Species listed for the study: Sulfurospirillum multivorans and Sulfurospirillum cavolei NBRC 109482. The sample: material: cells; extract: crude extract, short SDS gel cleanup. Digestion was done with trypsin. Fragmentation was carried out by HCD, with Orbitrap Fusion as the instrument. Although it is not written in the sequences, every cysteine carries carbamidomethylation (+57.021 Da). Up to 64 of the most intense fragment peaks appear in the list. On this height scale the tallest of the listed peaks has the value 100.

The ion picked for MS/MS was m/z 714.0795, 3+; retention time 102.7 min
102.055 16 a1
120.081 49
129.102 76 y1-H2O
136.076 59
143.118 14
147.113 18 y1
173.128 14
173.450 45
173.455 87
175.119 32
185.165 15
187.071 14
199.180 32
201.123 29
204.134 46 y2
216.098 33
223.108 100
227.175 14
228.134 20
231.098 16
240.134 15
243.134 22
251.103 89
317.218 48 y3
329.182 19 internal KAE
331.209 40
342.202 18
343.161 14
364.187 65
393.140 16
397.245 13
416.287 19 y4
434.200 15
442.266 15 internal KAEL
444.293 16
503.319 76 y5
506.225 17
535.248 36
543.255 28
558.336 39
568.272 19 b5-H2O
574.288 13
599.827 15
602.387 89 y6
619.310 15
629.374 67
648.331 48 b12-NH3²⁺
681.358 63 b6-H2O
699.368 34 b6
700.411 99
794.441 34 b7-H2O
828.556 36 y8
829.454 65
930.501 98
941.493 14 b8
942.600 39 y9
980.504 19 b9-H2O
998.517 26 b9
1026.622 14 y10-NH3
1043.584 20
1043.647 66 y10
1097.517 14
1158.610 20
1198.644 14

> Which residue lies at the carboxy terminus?
Lysine, K.

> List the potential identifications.
1. EQKAELIEGVTNLLVSVLGK (99%)
Probably mixed in: SYLIDLNYDITEAANIGVR/3 at m/z 714.04, with 175.119: y1, 251.103: b2, 331.209: y3, 364.187: b3, 444.293: y4, 558.336: y5, 629.374: y6, 700.411: y7, 829.454: y8, 930.501: y9, 1043.584: y10, 1097.517: b9, 1158.610: y11